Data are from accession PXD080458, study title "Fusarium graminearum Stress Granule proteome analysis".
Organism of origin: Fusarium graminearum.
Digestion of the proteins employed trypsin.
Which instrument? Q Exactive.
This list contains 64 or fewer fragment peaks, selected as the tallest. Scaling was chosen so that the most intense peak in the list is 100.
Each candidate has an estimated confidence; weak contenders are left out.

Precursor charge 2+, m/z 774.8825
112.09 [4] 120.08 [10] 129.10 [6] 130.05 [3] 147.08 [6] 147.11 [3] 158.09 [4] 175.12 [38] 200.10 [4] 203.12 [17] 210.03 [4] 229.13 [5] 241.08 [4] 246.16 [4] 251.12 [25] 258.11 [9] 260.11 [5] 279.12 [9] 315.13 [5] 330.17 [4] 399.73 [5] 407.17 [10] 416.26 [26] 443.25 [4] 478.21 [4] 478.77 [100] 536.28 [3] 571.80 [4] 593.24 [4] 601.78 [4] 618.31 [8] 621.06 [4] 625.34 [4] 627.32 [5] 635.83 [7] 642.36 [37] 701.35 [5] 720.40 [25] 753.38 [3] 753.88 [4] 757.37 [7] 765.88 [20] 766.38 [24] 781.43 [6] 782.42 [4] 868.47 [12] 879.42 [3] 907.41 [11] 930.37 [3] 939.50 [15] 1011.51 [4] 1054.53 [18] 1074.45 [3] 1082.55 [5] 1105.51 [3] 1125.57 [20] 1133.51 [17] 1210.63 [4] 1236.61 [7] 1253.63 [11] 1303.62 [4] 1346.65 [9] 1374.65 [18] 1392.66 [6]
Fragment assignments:
immonium R-NH3 112.09
immonium F 120.08
y(1)-NH3 158.09
y(1) 175.12
int. QA 200.10
y(2)-NH3 229.13
y(2) 246.16
a(2) 251.12
int. ADA 258.11
int. MQ 260.11
b(2) 279.12
int. QAD 315.13
y(7)(2+) 399.73
b(3) 407.17
y(4) 416.26
y(8)(2+) 443.25
b(4) 478.21
y(9)(2+) 478.77
y(10)(2+) 536.28
y(11)(2+) 571.80
b(5) 593.24
y(6)-NH3 625.34
y(12)-NH3(2+) 627.32
y(12)(2+) 635.83
y(6) 642.36
y(13)(2+) 701.35
precursor-H2O(2+) 765.88
precursor-NH3(2+) 766.38
y(7)-NH3 781.43
y(8)-NH3 868.47
a(8) 879.42
b(8) 907.41
y(9)-NH3 939.50
y(10)-NH3 1054.53
a(10) 1105.51
y(11)-NH3 1125.57
b(10) 1133.51
y(12)-NH3 1253.63
b(12) 1303.62
a(13) 1346.65
b(13) 1374.65
Sequence: FMQADASRPEGLAR (confidence 0.99)
Modifications: none | Elemental formula: C65H105N21O21S | Calculated mass: 1547.7515 Da | Share of listed intensity explained: 79% | Protein: NAD-dependent epimerase/dehydratase domain-containing protein (FUG_LOCUS257649, A0A2H3FTY9) | Observed mass: 1547.750 Da | Residues the ladder does not order: P9-E10, G11-L12